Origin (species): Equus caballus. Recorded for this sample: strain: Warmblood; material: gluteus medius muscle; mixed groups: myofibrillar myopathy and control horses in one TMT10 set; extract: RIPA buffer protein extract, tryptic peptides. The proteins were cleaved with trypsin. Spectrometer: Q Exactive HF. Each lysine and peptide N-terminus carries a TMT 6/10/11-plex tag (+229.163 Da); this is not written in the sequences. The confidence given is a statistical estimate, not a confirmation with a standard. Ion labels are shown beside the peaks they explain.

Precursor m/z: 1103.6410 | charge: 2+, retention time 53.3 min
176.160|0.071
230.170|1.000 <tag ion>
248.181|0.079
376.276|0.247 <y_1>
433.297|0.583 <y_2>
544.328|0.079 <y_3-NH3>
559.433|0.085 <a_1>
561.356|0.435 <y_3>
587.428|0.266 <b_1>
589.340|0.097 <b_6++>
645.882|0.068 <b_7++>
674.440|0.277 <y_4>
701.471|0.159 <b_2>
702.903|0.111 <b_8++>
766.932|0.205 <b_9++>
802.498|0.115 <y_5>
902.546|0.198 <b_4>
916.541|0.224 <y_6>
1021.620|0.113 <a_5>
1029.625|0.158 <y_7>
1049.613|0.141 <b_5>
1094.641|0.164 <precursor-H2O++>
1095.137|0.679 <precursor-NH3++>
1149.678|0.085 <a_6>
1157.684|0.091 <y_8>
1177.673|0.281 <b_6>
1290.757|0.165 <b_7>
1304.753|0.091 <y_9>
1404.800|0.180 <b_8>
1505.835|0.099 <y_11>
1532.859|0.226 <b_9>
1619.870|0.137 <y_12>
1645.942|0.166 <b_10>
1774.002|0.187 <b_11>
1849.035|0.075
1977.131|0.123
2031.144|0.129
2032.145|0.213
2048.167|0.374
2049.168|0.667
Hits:
1. KNSNFQLNQLQGK, probability 99%
PTMs: only the fixed ones; Monoisotopic mass: 2205.2838 Da; Matched intensity: 80%; Bonds covered: 11 of 12; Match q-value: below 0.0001; Precursor neutral mass: 2205.267 Da